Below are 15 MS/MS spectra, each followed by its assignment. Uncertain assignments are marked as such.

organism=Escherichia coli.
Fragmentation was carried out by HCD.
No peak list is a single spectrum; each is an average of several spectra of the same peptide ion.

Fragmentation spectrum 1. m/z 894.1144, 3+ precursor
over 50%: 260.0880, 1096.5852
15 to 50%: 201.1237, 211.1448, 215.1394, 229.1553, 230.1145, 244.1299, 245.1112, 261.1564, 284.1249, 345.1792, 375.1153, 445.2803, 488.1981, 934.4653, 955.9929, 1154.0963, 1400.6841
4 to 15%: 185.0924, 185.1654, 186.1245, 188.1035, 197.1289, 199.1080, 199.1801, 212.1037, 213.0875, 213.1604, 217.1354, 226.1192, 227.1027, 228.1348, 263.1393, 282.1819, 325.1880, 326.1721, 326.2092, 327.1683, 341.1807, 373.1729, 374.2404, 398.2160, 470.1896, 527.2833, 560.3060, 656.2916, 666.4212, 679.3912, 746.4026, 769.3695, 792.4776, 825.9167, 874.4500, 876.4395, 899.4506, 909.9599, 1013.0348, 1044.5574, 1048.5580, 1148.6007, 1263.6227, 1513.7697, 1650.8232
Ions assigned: 261.16 [y(2) +NK]; 374.24 [y(3) +I]; 445.28 [y(4) +A]; 560.31 [y(5) +D]; 746.40 [y(7) +SV]; 934.47 [y(9) +GM]; 1148.60 [y(11) +TL]; 1263.62 [y(12) +D]; 1400.68 [y(13) +H]; 1513.77 [y(14) +L]; 1650.82 [y(15) +H]; 825.92 [y(15) 2+]; 1013.03 [y(18) 2+ +IIF(deam)]; 1048.56 [y(19) 2+ +A]; 260.09 [b(3) +SGD]; 373.17 [b(4) +I]; 488.20 [b(5) +D]; 656.29 [b(7) +PA]; 769.37 [b(8) +I]; 244.13 [y(2)-NH3]; 470.19 [b(5)-H2O]; 345.18 [a(4)]; 185.09 [int. DP-CO]; 197.13 [int. TL-H2O]; 213.09 [int. DP]; 215.14 [int. TL]; 228.13 [int. IN]; 282.18 [int. PAI]; 284.12 [int. DPA]; 326.17 [int. IDP]
Interpretation: SGDIDPAIIF(deam)HLHDTLGMSVDAINK, probability 99%

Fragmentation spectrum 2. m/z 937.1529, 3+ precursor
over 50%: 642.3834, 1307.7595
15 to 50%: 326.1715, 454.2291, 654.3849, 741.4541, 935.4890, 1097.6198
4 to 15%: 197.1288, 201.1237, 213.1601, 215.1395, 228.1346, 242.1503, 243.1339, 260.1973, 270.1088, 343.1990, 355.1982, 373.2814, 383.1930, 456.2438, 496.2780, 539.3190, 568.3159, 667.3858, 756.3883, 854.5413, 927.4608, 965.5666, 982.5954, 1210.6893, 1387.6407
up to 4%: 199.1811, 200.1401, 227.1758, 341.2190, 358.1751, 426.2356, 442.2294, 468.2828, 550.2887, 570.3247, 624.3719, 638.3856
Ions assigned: 260.20 [y(2) +IK]; 373.28 [y(3) +I]; 642.38 [y(6) +PGD]; 741.45 [y(7) +V]; 854.54 [y(8) +L]; 982.60 [y(9) +Q]; 1097.62 [y(10) +D]; 1307.76 [y(12) +PI]; 654.38 [y(12) 2+]; 213.16 [b(2) +VI]; 442.23 [b(4) +ND]; 570.32 [b(5) +K]; 756.39 [b(7) +GE]; 927.46 [b(9) +NG]; 624.37 [y(6)-H2O]; 965.57 [y(9)-NH3]; 197.13 [int. VP]; 199.18 [int. II-CO]; 200.14 [int. IN-CO]; 215.14 [int. EI-CO]; 227.18 [int. II]; 228.13 [int. IN]; 242.15 [int. QL]; 243.13 [int. EI]; 270.11 [int. PGD]; 326.17 [int. PID]; 341.22 [int. QLV]; 358.18 [int. NDK]; 383.19 [int. PGDI]; 454.23 [int. PIDQ]; 456.24 [int. DQLV]; 496.28 [int. PGDII]
Interpretation: VINDKGENGWM(ox)EIPIDQLVPGDIIK, probability 90% / VINDKGENGW(ox)MEIPIDQLVPGDIIK, probability 10%
The site of the modification is ambiguous.

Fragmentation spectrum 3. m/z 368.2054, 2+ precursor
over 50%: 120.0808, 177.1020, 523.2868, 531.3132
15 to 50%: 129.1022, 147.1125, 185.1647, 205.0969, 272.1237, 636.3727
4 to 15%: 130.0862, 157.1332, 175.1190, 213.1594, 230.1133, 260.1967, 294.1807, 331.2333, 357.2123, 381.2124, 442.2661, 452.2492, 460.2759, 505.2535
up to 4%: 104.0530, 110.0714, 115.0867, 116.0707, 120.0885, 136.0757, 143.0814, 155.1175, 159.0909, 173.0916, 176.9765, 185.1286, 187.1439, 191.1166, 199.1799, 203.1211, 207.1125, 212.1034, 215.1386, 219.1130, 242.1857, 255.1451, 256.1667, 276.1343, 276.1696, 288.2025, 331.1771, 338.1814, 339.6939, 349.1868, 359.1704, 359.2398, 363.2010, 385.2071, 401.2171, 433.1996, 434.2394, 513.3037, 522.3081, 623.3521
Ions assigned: 147.11 [y(1) +K]; 260.20 [y(2) +I]; 331.23 [y(3) +A]; 460.28 [y(4) +E]; 531.31 [y(5) +A]; 339.69 [y(6) 2+ +F]; 205.10 [b(2) +GF]; 276.13 [b(3) +A]; 129.10 [y(1)-H2O]; 130.09 [y(1)-NH3]; 242.19 [y(2)-H2O]; 442.27 [y(4)-H2O]; 513.30 [y(5)-H2O]; 331.18 [y(6)-NH3 2+]; 177.10 [a(2)]; 157.13 [int. AI-CO]; 185.13 [int. AI]; 191.12 [int. FA-CO]; 219.11 [int. FA]; 272.12 [int. AEA]; 385.21 [int. AEAI]; 120.08 [imm. F]
Interpretation: GFAEAIK, probability 99%

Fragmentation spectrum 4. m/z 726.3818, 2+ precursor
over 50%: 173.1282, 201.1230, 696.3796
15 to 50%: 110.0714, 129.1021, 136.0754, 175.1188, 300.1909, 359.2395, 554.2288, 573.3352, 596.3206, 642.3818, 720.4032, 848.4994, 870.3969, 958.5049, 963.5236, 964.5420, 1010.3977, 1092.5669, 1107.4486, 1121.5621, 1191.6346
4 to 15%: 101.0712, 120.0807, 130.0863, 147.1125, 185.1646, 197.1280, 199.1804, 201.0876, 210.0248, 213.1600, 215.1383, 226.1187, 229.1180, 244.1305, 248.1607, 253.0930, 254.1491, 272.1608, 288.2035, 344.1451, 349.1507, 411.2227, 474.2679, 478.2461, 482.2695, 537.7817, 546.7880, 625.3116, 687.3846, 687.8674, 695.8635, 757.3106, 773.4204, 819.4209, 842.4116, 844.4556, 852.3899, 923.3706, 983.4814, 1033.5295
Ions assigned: 175.12 [y(1) +R]; 288.20 [y(2) +L]; 359.24 [y(3) +A]; 474.27 [y(4) +D]; 573.34 [y(5) +V]; 720.40 [y(6) +F]; 848.50 [y(7) +K]; 963.52 [y(8) +D]; 482.27 [y(8) 2+]; 1092.57 [y(9) +E]; 546.79 [y(9) 2+]; 1191.63 [y(10) +V]; 596.32 [y(10) 2+]; 537.78 [y(9)-H2O 2+]; 197.13 [b(2)-CH4SO]; 344.15 [int. VED]; 120.08 [imm. F]; 964.54 [y(8) M+1]
Interpretation: M(ox)LVEDKFVDALR, probability 99%

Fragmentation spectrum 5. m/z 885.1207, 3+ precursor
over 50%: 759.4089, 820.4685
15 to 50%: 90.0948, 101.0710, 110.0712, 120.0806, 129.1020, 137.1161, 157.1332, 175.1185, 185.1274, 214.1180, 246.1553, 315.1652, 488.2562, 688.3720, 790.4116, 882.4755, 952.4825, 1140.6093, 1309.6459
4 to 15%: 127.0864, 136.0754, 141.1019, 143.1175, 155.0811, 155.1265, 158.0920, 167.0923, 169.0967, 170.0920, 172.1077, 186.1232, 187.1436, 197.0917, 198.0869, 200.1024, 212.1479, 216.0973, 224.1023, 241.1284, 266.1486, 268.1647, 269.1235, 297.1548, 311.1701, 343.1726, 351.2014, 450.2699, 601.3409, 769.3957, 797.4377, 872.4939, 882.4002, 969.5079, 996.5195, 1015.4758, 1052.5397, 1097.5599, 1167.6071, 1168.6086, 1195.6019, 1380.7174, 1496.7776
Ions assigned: 175.12 [y(1) +R]; 246.16 [y(2) +A]; 488.26 [y(5) +GAN]; 601.34 [y(6) +L]; 688.37 [y(7) +S]; 759.41 [y(8) +A]; 872.49 [y(9) +I]; 214.12 [b(2) +VN]; 315.17 [b(3) +T]; 1195.60 [b(12)]; 1309.65 [b(13) +N]; 158.09 [y(1)-NH3]; 343.17 [y(3)-NH3]; 969.51 [y(10)-NH3]; 197.09 [b(2)-NH3]; 297.15 [b(3)-H2O]; 186.12 [a(2)]; 1167.61 [a(12)]; 200.10 [int. GAA]; 1168.61 [a(12) M+1]
Interpretation: VNTIEERPGGAANVAM(cam)NIASLGANAR, probability 90%

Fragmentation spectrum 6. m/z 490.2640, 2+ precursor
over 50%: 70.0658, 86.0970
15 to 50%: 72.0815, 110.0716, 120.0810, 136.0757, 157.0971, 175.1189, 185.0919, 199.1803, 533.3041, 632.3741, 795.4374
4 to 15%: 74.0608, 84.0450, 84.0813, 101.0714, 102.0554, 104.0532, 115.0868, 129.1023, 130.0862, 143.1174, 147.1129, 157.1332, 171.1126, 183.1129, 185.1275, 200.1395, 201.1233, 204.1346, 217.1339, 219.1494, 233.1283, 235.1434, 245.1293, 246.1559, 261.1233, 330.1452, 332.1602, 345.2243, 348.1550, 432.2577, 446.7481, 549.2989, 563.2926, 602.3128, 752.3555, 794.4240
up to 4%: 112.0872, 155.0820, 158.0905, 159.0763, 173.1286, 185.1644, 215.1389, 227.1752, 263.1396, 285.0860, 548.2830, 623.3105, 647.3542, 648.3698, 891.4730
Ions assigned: 175.12 [y(1) +R]; 345.22 [y(3) +GI]; 432.26 [y(4) +S]; 533.30 [y(5) +T]; 632.37 [y(6) +V]; 795.44 [y(7) +F(ox)]; 446.75 [y(8) 2+ +P]; 185.09 [b(2) +SP]; 348.16 [b(3) +F(ox)]; 158.09 [y(1)-NH3]; 330.15 [b(3)-H2O]; 157.10 [a(2)]; 143.12 [int. GI-CO]; 171.11 [int. GI]; 173.13 [int. VT-CO]; 183.11 [int. VT-H2O]; 201.12 [int. VT]; 233.13 [int. PF(ox)-CO]; 235.14 [int. F(ox)V-CO]; 261.12 [int. PF(ox)]; 263.14 [int. F(ox)V]; 70.07 [imm. P]; 72.08 [imm. V]; 74.06 [imm. T]; 86.10 [imm. L/I]; 112.09 [imm. R-NH3]; 120.08 [imm. F]
Interpretation: SPF(ox)VTSGIR, probability 99%

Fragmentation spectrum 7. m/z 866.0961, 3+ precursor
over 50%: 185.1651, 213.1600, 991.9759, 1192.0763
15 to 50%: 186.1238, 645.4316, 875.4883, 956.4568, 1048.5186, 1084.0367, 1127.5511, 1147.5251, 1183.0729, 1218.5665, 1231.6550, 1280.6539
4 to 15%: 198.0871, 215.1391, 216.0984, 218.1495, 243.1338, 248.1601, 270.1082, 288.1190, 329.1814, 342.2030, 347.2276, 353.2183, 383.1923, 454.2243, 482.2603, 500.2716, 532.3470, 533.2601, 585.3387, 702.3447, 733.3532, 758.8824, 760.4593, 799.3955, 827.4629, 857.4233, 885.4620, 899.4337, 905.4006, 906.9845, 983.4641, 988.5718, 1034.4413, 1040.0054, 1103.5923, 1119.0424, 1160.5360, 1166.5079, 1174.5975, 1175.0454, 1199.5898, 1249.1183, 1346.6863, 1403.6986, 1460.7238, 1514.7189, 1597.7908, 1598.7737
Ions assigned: 248.16 [y(2) +TK]; 347.23 [y(3) +V]; 1598.77 [y(14)]; 1249.12 [y(23) 2+]; 213.16 [b(2) +VL]; 342.20 [b(3) +E]; 500.27 [b(5) +SA]; 1175.05 [b(22) 2+]; 983.46 [y(18)-H2O 2+]; 1040.01 [y(19)-H2O 2+]; 1119.04 [y(21)-H2O 2+]; 482.26 [b(5)-H2O]; 702.34 [b(14)-H2O 2+]; 185.17 [a(2)]; 270.11 [int. ESA-H2O]; 288.12 [int. ESA]
Interpretation: VLESAIANAEHNDGADIDDLK(cm)VTK, probability 90%

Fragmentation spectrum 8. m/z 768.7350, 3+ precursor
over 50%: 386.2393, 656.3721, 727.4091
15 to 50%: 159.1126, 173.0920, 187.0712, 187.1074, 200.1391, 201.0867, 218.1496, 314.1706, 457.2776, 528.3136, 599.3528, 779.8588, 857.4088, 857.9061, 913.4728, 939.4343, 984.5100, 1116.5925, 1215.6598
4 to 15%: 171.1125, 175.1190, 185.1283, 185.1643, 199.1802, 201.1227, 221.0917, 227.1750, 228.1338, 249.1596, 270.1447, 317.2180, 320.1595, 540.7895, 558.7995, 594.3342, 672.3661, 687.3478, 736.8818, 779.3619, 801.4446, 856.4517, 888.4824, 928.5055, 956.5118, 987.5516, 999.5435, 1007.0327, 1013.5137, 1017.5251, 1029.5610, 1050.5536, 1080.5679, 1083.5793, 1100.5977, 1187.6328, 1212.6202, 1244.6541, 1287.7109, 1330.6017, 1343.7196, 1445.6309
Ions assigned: 218.15 [y(2) +AK]; 386.24 [y(4) +PA]; 457.28 [y(5) +A]; 528.31 [y(6) +A]; 599.35 [y(7) +A]; 656.37 [y(8) +G]; 727.41 [y(9) +A]; 856.45 [y(10) +E]; 913.47 [y(11) +G]; 984.51 [y(12) +A]; 1083.58 [y(13) +V]; 1212.62 [y(14) +E]; 187.11 [b(2) +VS]; 200.14 [y(2)-H2O]; 201.12 [y(2)-NH3]; 270.14 [b(3)-H2O]; 159.11 [a(2)]; 171.11 [int. VA]; 173.09 [int. EA-CO]; 187.07 [int. GE]; 199.18 [int. LI-CO]; 201.09 [int. EA]; 227.18 [int. LI]; 228.13 [int. VAG]
Interpretation: VSTGSLIM(cam)VFEVAGEAGAAAPAAK, probability 80% / VSTGSLIMVFE(cam)VAGEAGAAAPAAK, probability 15%
The site of the modification is ambiguous.

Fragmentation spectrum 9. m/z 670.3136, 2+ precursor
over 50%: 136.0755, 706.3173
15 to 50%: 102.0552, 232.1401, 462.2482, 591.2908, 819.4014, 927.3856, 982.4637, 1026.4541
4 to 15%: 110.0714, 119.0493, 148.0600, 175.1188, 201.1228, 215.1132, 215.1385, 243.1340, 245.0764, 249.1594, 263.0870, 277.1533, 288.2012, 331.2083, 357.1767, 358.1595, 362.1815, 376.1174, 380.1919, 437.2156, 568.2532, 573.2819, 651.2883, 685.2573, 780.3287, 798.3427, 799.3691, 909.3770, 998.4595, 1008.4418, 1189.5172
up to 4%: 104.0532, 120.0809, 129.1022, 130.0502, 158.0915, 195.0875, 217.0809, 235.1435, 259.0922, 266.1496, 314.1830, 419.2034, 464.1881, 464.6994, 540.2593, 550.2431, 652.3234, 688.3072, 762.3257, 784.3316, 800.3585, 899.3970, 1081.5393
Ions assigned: 175.12 [y(1) +R]; 232.14 [y(2) +G]; 331.21 [y(3) +V]; 462.25 [y(4) +M]; 591.29 [y(5) +E]; 706.32 [y(6) +D]; 819.40 [y(7) +L]; 982.46 [y(8) +Y]; 1081.54 [y(9) +V]; 259.09 [b(2) +EE]; 358.16 [b(3) +V]; 158.09 [y(1)-NH3]; 215.11 [y(2)-NH3]; 314.18 [y(3)-NH3]; 573.28 [y(5)-H2O]; 688.31 [y(6)-H2O]; 102.06 [a(1)]; 217.08 [int. DE-CO]; 245.08 [int. DE]; 249.16 [int. YL-CO]; 277.15 [int. YL]; 376.12 [int. DEM]; 104.05 [imm. M]; 136.08 [imm. Y]
Interpretation: EEVYLDEMVGR, probability 99%

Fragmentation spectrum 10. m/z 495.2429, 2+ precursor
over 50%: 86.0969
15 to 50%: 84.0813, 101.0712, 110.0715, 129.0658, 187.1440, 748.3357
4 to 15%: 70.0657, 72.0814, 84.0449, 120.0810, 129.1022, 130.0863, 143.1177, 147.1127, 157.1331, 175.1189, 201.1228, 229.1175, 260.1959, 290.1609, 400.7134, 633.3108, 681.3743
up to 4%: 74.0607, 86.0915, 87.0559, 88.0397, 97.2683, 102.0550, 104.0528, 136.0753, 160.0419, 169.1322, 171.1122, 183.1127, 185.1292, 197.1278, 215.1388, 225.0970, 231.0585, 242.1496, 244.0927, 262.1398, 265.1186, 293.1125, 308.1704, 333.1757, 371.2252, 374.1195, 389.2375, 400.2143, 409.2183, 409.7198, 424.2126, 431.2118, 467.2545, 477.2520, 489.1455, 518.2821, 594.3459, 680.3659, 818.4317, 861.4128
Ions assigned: 147.11 [y(1) +K]; 260.20 [y(2) +L]; 389.24 [y(3) +Q(deam)]; 518.28 [y(4) +E]; 633.31 [y(5) +D]; 748.34 [y(6) +D]; 861.41 [y(7) +L]; 431.21 [y(7) 2+]; 129.07 [b(2) +GA]; 242.15 [b(3) +L]; 129.10 [y(1)-H2O]; 130.09 [y(1)-NH3]; 371.23 [y(3)-H2O]; 101.07 [a(2)]; 157.13 [int. AL-CO]; 185.13 [int. AL]; 201.12 [int. LD-CO]; 229.12 [int. LD]; 231.06 [int. DD]; 374.12 [int. DEQ(deam)]; 489.15 [int. DDEQ(deam)]; 84.04 [imm. E-H2O]; 84.08 [imm. K-NH3]; 86.10 [imm. L/I]; 88.04 [imm. D]; 102.06 [imm. E]
Interpretation: GALDDEQ(deam)LK, probability 99%

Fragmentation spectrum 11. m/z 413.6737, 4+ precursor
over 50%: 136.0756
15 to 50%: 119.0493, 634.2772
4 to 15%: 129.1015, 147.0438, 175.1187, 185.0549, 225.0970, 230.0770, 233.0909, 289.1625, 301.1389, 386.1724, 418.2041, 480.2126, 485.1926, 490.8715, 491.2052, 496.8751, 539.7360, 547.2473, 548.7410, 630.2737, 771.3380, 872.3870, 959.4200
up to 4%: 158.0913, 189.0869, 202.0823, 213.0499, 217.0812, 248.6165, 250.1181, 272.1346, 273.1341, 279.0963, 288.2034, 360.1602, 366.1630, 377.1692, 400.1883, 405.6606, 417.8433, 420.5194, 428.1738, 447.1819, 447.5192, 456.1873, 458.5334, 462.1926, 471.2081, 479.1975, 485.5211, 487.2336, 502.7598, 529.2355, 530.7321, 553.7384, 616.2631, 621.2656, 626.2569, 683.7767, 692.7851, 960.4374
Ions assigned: 175.12 [y(1) +R]; 289.16 [y(2) +N]; 418.20 [y(3) +E]; 547.25 [y(4) +E]; 634.28 [y(5) +S]; 771.34 [y(6) +H]; 386.17 [y(6) 2+]; 872.39 [y(7) +T]; 959.42 [y(8) +S]; 480.21 [y(8) 2+]; 548.74 [y(9) 2+ +H]; 366.16 [y(9) 3+]; 630.27 [y(10) 2+ +Y]; 420.52 [y(10) 3+]; 458.53 [y(11) 3+ +N]; 496.88 [y(12) 3+ +D]; 279.10 [b(2) +YD]; 158.09 [y(1)-NH3]; 272.13 [y(2)-NH3]; 400.19 [y(3)-H2O]; 529.24 [y(4)-H2O]; 616.26 [y(5)-H2O]; 377.17 [y(6)-H2O 2+]; 471.21 [y(8)-H2O 2+]; 539.74 [y(9)-H2O 2+]; 621.27 [y(10)-H2O 2+]; 189.09 [int. ST]; 202.08 [int. DN-CO]; 217.08 [int. SE]; 225.10 [int. HS]; 230.08 [int. DN]; 136.08 [imm. Y]; 960.44 [y(8) M+1]
Interpretation: YDNYHSTHSEENR, probability 99%

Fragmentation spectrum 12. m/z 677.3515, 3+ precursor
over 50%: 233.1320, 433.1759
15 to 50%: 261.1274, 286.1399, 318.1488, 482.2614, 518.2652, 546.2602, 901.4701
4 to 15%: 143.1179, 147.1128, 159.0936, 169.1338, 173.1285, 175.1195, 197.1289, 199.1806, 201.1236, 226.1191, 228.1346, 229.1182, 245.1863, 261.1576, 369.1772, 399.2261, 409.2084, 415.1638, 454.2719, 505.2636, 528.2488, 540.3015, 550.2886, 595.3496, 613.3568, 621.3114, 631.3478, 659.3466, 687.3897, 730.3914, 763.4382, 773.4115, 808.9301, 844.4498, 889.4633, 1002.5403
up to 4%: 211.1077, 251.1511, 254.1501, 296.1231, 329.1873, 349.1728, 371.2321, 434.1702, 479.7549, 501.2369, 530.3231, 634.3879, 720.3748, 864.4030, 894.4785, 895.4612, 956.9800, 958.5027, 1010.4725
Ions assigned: 147.11 [y(1) +K]; 349.17 [y(3) +SD]; 687.39 [y(12) 2+]; 773.41 [y(14) 2+ +GD]; 808.93 [y(15) 2+ +A]; 844.45 [y(16) 2+ +A]; 901.47 [y(17) 2+ +N]; 229.12 [b(2) +VQ(deam)]; 720.37 [b(14) 2+]; 956.98 [y(18)-H2O 2+]; 211.11 [b(2)-H2O]; 201.12 [a(2)]
Interpretation: VQ(deam)NAAGDIVSLRDVIESDK, probability 85%

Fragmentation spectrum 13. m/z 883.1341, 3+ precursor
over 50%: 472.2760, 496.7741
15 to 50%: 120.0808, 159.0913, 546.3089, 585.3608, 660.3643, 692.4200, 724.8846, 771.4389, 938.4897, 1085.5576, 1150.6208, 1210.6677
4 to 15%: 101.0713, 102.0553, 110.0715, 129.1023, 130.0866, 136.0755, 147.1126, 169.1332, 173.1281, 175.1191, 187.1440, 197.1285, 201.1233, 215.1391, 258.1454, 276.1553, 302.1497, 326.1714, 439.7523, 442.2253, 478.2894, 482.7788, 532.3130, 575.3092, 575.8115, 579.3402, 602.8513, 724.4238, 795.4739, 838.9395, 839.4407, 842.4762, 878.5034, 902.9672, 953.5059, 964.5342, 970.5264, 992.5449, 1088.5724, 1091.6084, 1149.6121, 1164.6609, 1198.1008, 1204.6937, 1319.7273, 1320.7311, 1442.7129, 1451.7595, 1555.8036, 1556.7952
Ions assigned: 147.11 [y(1) +K]; 276.16 [y(2) +E]; 472.28 [y(4) +PV]; 585.36 [y(5) +L]; 771.44 [y(6) +W]; 842.48 [y(7) +A]; 1556.80 [y(13)]; 1085.56 [y(18) 2+]; 478.29 [b(4)]; 579.34 [b(5) +T]; 692.42 [b(6) +L]; 878.50 [b(7) +W]; 439.75 [b(7) 2+]; 992.54 [b(8) +N]; 496.77 [b(8) 2+]; 1091.61 [b(9) +V]; 546.31 [b(9) 2+]; 1204.69 [b(10) +L]; 602.85 [b(10) 2+]; 1319.73 [b(11) +D]; 660.36 [b(11) 2+]; 724.88 [b(12) 2+ +E]; 838.94 [b(14) 2+ +LD]; 1088.57 [b(18) 2+]; 129.10 [y(1)-H2O]; 130.09 [y(1)-NH3]; 258.15 [y(2)-H2O]; 953.51 [y(8)-H2O]; 964.53 [a(8)]; 169.13 [int. PV-CO]; 187.14 [int. TL-CO]; 197.13 [int. PV]; 215.14 [int. TL]; 326.17 [int. PVE]; 442.23 [int. NVLD]; 102.06 [imm. E]; 110.07 [imm. H]; 159.09 [imm. W]; 839.44 [b(14) 2+ M+1]; 1320.73 [b(11) M+1]
Interpretation: RAIHTLWNVLDELDQ(deam)AWLPVEK, probability 99%

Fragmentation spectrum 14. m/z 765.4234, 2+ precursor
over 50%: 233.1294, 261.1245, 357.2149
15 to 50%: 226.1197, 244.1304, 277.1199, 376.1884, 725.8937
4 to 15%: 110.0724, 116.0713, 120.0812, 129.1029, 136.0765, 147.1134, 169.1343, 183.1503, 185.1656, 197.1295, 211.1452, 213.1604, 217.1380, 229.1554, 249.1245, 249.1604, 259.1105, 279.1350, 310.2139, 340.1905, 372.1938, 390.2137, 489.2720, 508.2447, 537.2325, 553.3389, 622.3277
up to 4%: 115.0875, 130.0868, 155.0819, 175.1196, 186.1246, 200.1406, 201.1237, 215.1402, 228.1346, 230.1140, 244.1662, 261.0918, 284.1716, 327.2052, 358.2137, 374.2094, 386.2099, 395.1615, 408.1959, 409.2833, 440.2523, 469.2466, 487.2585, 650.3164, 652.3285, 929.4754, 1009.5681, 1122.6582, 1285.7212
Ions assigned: 147.11 [y(1) +K]; 284.17 [y(2) +H]; 1009.57 [y(8)]; 1122.66 [y(9) +I]; 1285.72 [y(10) +Y]; 408.20 [b(3) +MIY]; 650.32 [b(5) +IE]; 129.10 [y(1)-H2O]; 130.09 [y(1)-NH3]; 217.14 [a(2)]; 622.33 [a(5)]; 110.07 [imm. H]; 136.08 [imm. Y]
Interpretation: MIYIEQLELIHK, probability 90%

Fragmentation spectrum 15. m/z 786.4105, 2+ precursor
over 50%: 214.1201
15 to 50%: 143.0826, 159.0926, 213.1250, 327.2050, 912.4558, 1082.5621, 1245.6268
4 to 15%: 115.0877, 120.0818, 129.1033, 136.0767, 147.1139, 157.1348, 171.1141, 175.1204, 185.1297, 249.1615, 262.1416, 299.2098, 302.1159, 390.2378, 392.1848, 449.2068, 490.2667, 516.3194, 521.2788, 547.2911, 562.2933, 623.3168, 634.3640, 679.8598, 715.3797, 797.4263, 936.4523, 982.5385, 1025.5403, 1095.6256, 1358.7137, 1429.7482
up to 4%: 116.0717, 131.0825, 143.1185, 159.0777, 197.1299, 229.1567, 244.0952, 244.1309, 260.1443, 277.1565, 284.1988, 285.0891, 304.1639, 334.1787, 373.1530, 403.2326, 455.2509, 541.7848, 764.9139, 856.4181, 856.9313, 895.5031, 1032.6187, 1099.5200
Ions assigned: 147.11 [y(1) +K]; 262.14 [y(2) +D]; 390.24 [y(3) +K]; 521.28 [y(4) +M]; 634.36 [y(5) +L]; 797.43 [y(6) +Y]; 912.46 [y(7) +D]; 1025.54 [y(8) +I]; 1082.56 [y(9) +G]; 541.78 [y(9) 2+]; 1245.63 [y(10) +Y]; 623.32 [y(10) 2+]; 1358.71 [y(11) +L]; 679.86 [y(11) 2+]; 1429.75 [y(12) +A]; 715.38 [y(12) 2+]; 143.08 [b(1) +(carb)-V]; 214.12 [b(2) +A]; 327.21 [b(3) +L]; 490.27 [b(4) +Y]; 547.29 [b(5) +G]; 129.10 [y(1)-H2O]; 244.13 [y(2)-H2O]; 115.09 [a(1)]; 299.21 [a(3)]; 143.12 [int. GI-CO]; 157.13 [int. AL-CO]; 171.11 [int. GI]; 185.13 [int. AL]; 249.16 [int. LY-CO]; 260.14 [int. MK]; 277.16 [int. LY]; 334.18 [int. LYG]; 392.18 [int. IDY]; 449.21 [int. YGID]; 136.08 [imm. Y]
Interpretation: (carb)-VALYGIDYLMKDK, probability 99%